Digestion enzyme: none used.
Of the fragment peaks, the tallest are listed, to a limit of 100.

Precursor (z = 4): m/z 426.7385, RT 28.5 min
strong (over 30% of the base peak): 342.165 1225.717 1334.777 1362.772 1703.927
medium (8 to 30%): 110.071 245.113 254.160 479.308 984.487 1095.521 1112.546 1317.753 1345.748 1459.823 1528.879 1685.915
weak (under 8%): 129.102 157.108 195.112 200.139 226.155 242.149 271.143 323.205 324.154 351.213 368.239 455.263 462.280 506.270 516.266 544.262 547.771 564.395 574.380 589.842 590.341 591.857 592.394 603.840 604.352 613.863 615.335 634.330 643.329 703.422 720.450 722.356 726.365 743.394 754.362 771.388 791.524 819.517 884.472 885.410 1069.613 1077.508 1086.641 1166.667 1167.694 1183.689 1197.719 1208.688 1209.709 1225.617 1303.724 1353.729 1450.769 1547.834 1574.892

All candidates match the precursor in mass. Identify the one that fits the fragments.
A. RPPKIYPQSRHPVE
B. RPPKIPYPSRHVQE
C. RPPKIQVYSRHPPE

Answer: C (RPPKIQVYSRHPPE). Matched b and y ions per candidate: 9 for A, 9 for B and 18 for C.

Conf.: 99%
Assigned peaks: 245.113 -> y2, 342.165 -> y3, 722.356 -> y6, 984.487 -> y8, 1112.546 -> y9, 1353.729 -> y11, 1450.769 -> y12, 1547.834 -> y13, 254.160 -> b2, 351.213 -> b3, 479.308 -> b4, 592.394 -> b5, 720.450 -> b6, 819.517 -> b7, 1069.613 -> b9, 1225.717 -> b10, 1362.772 -> b11, 1459.823 -> b12, 324.154 -> y3-H2O, 1095.521 -> y9-NH3, 547.771 -> y9-H2O²⁺, 462.280 -> b4-NH3, 574.380 -> b5-H2O, 703.422 -> b6-NH3, 1208.688 -> b10-NH3, 604.352 -> b10-H2O²⁺, 1345.748 -> b11-NH3, 564.395 -> a5, 791.524 -> a7, 1197.719 -> a10, 1334.777 -> a11, 1703.927 -> parent, 195.112 -> int. PP, 226.155 -> int. PK, 242.149 -> int. IQ, 323.205 -> int. PPK, 506.270 -> int. VYSR, 544.262 -> int. YSRH, 110.071 -> imm H